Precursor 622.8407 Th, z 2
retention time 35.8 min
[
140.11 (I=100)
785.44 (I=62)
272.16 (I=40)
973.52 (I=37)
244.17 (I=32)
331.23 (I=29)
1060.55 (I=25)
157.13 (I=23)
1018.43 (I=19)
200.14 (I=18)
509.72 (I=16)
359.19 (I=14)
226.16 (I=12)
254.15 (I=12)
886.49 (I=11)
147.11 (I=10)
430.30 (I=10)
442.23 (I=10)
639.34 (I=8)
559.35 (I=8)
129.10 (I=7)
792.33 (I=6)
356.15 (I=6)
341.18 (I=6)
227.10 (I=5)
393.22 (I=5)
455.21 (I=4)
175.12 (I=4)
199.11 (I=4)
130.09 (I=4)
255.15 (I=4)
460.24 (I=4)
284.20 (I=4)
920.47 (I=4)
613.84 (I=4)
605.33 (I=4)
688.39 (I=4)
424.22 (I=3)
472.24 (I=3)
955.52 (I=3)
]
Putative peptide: K[Propionyl]SSTPEEVK[Propionyl]K
Certainty: very likely, 90%
Modifications: propionylation on K1 and propionylation on K9 | Formula: C54H93N13O20 | Mass error: +0.7 ppm | Explained intensity: 67% | Bonds covered: 9 of 9 | Taxon: Homo sapiens | Precursor neutral mass: 1243.667 Da
Fragment assignments:
147.11	y1
331.23	y2
430.30	y3
559.35	y4
688.39	y5
785.44	y6
393.22	y6^2+
886.49	y7
973.52	y8
1060.55	y9
272.16	b2
359.19	b3
460.24	b4
129.10	y1-H2O
130.09	y1-NH3
955.52	y8-H2O
254.15	b2-H2O
341.18	b3-H2O
442.23	b4-H2O
157.13	a1
244.17	a2
613.84	prec-H2O^2+
199.11	int(TP)
227.10	int(PE)
284.20	int(VK[Propionyl])
356.15	int(PEE)
455.21	int(PEEV)
639.34	int(PEEVK[Propionyl])

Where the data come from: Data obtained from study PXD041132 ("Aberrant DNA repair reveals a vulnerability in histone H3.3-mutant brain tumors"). Sampled organism(s): Homo sapiens. Peptides were generated by digestion with trypsin. Peptides were fragmented with HCD and the spectra were recorded on Q Exactive HF.